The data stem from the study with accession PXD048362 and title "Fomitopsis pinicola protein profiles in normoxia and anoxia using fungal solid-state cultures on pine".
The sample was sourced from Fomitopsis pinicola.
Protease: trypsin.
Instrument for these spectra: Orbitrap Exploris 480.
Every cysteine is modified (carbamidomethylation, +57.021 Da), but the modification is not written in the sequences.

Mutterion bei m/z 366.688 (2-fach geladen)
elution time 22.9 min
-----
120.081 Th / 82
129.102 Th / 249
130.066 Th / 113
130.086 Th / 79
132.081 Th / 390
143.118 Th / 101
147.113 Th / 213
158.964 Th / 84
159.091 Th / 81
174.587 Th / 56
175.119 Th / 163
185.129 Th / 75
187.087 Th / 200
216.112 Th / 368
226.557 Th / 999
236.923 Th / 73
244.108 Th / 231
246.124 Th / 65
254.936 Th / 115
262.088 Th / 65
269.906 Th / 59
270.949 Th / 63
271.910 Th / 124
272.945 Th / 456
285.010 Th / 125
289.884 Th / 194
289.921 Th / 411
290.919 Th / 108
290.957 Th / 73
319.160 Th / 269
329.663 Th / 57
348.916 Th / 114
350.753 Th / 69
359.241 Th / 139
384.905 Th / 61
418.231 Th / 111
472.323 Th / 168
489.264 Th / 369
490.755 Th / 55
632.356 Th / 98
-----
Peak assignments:
147.113 y1
319.160 y3
418.231 y4
489.264 y5
244.108 b2
129.102 y1-H2O
130.086 y1-NH3
329.663 y6-NH3^2+
216.112 a2
159.091 W immonium
Proposed sequence: GWAVGDK, probability 98%
PTMs: none; Chemical formula: C33H49N9O10; Theoretical neutral mass: 731.3602 Da; Cleavages seen: 4 of 6; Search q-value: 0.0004; Stretches of unproven order: G1-W2, G5-D6